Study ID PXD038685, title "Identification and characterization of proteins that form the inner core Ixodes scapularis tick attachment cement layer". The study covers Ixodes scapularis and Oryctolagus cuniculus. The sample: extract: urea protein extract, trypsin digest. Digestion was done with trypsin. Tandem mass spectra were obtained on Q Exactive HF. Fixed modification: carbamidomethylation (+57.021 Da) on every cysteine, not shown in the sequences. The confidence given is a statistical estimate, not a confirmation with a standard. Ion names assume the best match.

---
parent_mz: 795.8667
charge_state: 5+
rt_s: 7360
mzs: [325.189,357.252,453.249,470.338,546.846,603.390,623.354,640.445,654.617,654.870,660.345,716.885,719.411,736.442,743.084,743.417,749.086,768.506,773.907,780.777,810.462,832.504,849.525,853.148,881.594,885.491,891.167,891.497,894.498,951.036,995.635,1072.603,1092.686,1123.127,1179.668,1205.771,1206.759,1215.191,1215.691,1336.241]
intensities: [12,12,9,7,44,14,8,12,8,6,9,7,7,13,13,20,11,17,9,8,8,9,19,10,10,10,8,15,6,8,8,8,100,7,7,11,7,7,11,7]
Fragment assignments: {"internal LPN": 325.189, "y3+": 357.252, "internal PNIQ": 453.249, "y4+": 470.338, "y10++": 546.846, "y11++": 603.390, "internal PNIQAV": 623.354, "y6+": 640.445, "b11++": 660.345, "b12++": 716.885, "b20+++": 749.086, "y7+": 768.506, "b13++": 773.907, "b22+++": 810.462, "b23+++": 853.148, "y8+": 881.594, "b15-H2O++": 885.491, "b25+++": 891.167, "b25+++ iso1": 891.497, "b15++": 894.498, "b16++": 951.036, "y9+": 995.635, "b19++": 1072.603, "y10+": 1092.686, "b20++": 1123.127, "b21++": 1179.668, "y11+": 1205.771, "b22++": 1215.191, "b22++ iso1": 1215.691, "b25++": 1336.241}
Leading candidate: HLQLAIRNDEELNKLLSGVTIAQGGVLPNIQAVLLPK
Assignment confidence: 99%
Mods: none | Chemical formula: C178H304N50O52 | Monoisotopic mass: 3974.2681 Da | Bond coverage: 19 of 36 | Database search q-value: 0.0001